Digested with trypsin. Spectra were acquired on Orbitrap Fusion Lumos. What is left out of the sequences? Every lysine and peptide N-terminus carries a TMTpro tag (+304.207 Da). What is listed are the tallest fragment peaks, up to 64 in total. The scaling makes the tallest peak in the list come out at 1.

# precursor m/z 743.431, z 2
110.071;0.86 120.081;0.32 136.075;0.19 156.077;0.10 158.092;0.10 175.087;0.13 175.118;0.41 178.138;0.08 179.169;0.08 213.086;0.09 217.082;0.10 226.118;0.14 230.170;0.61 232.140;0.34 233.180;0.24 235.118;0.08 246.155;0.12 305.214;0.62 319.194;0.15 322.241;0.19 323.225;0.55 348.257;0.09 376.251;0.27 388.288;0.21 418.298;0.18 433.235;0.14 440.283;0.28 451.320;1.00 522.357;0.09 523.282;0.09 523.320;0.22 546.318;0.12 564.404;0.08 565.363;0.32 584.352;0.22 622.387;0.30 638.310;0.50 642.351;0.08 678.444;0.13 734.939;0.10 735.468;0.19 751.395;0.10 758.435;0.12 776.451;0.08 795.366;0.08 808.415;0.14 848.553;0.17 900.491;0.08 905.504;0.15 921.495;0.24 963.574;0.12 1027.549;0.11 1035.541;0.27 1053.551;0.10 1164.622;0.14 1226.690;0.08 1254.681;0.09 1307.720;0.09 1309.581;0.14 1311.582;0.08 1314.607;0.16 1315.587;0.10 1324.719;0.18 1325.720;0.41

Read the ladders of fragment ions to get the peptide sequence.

Charge 2+ and m/z 743.431 put the neutral mass of the precursor at 1484.847 Da.

The y ladder begins at 19.018 (water plus a proton) and is read from the C-terminus:
y1 451.320: +432.302 = K(+304.21)
y2 565.363: +114.043 = N
y3 678.444: +113.081 = L/I
y4 735.468: +57.024 = G
y5 848.553: +113.085 = L/I
y6 963.574: +115.021 = D
Final y -> MH+: 522.28 = perhaps A + M(+15.99), or M + S, after taking off the terminal +304.21 (order unknown)

The b ions, taken from the N-terminus, build up from a proton (1.007):
b ion 523.282: +522.275 = perhaps A + M(+15.99), or M + S, after taking off the terminal +304.21 (order unknown)
b ion 638.310: +115.028 = D
b ion 751.395: +113.085 = L/I
b ion 808.415: +57.020 = G
b ion 921.495: +113.080 = L/I
b ion 1035.541: +114.046 = N
Spacing between the final b ion and MH+ minus water: 432.30 = K(+304.21)

Together the steps give <522.275>DLGLNK, with each open stretch written as its mass. Leu and Ile weigh the same, so both are written L.

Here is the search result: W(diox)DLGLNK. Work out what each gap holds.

Gap 522.275 -> (tmtpro)-W(diox) (522.276)
Calculated mass 1484.848 Da; observed 1484.847 Da.

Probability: 0.90
Ions assigned:
m/z 305.214: cleaved tag
m/z 451.320: y1
m/z 523.282: b1
m/z 565.363: y2
m/z 638.310: b2
m/z 678.444: y3
m/z 735.468: y4
m/z 751.395: b3
m/z 808.415: b4
m/z 848.553: y5
m/z 921.495: b5
m/z 963.574: y6
m/z 1035.541: b6